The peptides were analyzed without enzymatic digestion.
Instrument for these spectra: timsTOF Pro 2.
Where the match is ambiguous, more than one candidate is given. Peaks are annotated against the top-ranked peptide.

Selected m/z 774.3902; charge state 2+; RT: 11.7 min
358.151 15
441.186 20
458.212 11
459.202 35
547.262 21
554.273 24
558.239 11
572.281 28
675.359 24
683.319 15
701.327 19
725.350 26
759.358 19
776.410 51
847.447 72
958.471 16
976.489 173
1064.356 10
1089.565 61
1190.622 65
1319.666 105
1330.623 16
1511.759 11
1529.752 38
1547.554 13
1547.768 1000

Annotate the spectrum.
547.262 y5; 675.359 y6; 776.410 y7; 847.447 y8; 976.489 y9; 1089.565 y10; 1190.622 y11; 1319.666 y12; 358.151 b3; 459.202 b4; 572.281 b5; 701.327 b6; 1330.623 b12; 458.212 y4-H2O; 759.358 y7-NH3; 958.471 y9-H2O; 441.186 b4-H2O; 554.273 b5-H2O; 683.319 b6-H2O; 1547.768 precursor

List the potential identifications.
VEETIEATKAEEAK
Match confidence: 0.99
Next best: n/a

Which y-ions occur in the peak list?
y5, y6, y7, y8, y9, y10, y11 and y12.

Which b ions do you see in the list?
b3, b4, b5, b6 and b12.

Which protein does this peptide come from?
Neurofilament light polypeptide (Nefl, P19527), residues 455 to 468.

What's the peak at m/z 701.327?
It is b6 at m/z 701.327: the first 6 residues (VEETIE), charge 1+.